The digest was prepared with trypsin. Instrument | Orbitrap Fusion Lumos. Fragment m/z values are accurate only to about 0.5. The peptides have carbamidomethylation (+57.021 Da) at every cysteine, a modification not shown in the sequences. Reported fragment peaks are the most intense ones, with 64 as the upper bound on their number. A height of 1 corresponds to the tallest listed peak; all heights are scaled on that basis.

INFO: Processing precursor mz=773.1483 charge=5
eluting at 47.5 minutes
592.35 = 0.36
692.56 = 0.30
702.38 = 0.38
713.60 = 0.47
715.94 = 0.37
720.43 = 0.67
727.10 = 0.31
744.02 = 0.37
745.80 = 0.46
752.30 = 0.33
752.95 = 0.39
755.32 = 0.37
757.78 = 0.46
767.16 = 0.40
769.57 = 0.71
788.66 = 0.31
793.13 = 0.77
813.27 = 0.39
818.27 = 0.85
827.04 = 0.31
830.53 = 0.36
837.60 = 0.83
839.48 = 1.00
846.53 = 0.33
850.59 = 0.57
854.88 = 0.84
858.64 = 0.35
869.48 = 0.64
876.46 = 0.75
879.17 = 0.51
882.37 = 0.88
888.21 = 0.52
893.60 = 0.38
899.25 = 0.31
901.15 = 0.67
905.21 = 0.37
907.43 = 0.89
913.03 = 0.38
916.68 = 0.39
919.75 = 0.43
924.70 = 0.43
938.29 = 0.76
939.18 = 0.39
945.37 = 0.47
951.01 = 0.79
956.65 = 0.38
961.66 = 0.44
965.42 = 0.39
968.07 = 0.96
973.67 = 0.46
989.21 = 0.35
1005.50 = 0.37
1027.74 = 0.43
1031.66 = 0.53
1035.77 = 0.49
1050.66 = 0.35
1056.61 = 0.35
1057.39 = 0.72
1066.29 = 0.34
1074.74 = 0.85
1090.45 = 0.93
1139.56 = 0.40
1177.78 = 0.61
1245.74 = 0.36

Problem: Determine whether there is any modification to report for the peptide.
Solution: No.

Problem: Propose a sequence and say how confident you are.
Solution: MSLDFTSDNPQHNGGISNATTPKRTGAPMDQPCCR
Assignment confidence: 99%

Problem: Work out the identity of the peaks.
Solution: 592.35 y4 | 720.43 y5 | 1074.74 y19^2

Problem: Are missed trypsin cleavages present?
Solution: The count is 2, after K23 and R24.

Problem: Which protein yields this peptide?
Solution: Endophilin-A1 isoform X2 (SH3GL2, A0ABM5FRX4), residues 261 to 295.

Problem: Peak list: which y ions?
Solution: y4, y5 and y19.

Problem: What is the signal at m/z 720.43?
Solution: That's y5 at m/z 720.43, in other words the last 5 residues (QPCCR), charge 1+.